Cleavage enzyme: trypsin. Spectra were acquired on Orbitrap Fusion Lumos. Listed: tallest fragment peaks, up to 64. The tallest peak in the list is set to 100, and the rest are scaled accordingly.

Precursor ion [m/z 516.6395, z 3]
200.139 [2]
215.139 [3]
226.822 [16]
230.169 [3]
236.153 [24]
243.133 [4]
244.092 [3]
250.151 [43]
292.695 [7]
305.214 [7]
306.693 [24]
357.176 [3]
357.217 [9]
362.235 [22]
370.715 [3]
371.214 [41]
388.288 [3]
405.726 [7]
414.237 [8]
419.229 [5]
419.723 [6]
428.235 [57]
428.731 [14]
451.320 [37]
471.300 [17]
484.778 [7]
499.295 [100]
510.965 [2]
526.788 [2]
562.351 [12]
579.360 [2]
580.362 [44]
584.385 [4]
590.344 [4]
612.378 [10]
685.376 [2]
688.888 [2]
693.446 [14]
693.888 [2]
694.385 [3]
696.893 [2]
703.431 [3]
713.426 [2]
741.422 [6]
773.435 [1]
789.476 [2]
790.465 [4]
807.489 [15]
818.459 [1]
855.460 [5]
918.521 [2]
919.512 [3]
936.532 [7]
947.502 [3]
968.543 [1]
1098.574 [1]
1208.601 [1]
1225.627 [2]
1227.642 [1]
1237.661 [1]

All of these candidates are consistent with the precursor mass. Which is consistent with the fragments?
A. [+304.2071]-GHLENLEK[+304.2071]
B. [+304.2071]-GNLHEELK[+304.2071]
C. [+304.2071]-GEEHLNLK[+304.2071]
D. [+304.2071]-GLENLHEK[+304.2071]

Choice A ([+304.2071]-GHLENLEK[+304.2071]).

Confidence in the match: 0.99
Matched peaks:
* 451.32 = y1
* 580.36 = y2
* 693.45 = y3
* 807.49 = y4
* 936.53 = y5
* 362.24 = b1
* 499.30 = b2
* 250.15 = b2(2+)
* 612.38 = b3
* 306.69 = b3(2+)
* 741.42 = b4
* 371.21 = b4(2+)
* 855.46 = b5
* 428.24 = b5(2+)
* 968.54 = b6
* 484.78 = b6(2+)
* 562.35 = y2-H2O
* 789.48 = y4-H2O
* 790.47 = y4-NH3
* 918.52 = y5-H2O
* 919.51 = y5-NH3
* 419.23 = b5-H2O(2+)
* 419.72 = b5-NH3(2+)
* 471.30 = a2
* 584.39 = a3
* 713.43 = a4
* 510.97 = prec-NH3(3+)
* 215.14 = int LE-CO
* 243.13 = int LE
* 244.09 = int EN
* 357.18 = int LEN
* 305.21 = whole tag